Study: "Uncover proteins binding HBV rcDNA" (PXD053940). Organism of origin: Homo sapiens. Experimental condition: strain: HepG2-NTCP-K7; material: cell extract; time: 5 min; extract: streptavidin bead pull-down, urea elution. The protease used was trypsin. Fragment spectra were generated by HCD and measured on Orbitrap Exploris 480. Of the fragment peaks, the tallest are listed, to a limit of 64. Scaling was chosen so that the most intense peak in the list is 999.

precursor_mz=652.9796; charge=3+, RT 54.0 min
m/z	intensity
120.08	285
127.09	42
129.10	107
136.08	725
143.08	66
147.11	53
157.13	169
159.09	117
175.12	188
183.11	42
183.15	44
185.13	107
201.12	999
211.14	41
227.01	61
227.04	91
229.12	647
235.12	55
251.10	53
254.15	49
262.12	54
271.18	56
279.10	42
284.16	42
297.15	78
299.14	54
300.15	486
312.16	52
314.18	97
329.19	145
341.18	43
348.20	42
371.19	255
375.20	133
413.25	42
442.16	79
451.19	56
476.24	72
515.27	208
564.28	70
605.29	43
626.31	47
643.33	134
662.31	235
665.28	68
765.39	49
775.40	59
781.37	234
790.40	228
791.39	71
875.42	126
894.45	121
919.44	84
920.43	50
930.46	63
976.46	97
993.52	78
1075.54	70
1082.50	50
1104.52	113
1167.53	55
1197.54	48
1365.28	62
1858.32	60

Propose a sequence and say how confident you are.
IPHTDPVDYEFQWGPR 99%

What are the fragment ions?
m/z 136.08: imm(Y)
m/z 120.08: imm(F)
m/z 790.40: y_6+
m/z 515.27: y_4+
m/z 175.12: y_1+
m/z 329.19: y_3+
m/z 643.33: y_5+
m/z 875.42: b_8+
m/z 159.09: imm(W)
m/z 919.44: y_7+
m/z 564.28: b_5+
m/z 1167.53: b_10+
m/z 1082.50: y_8+
m/z 1197.54: y_9+
m/z 626.31: y_5-NH3+
m/z 183.15: a_2+
m/z 348.20: b_3+
m/z 211.14: b_2+

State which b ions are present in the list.
b2, b3, b5, b8 and b10.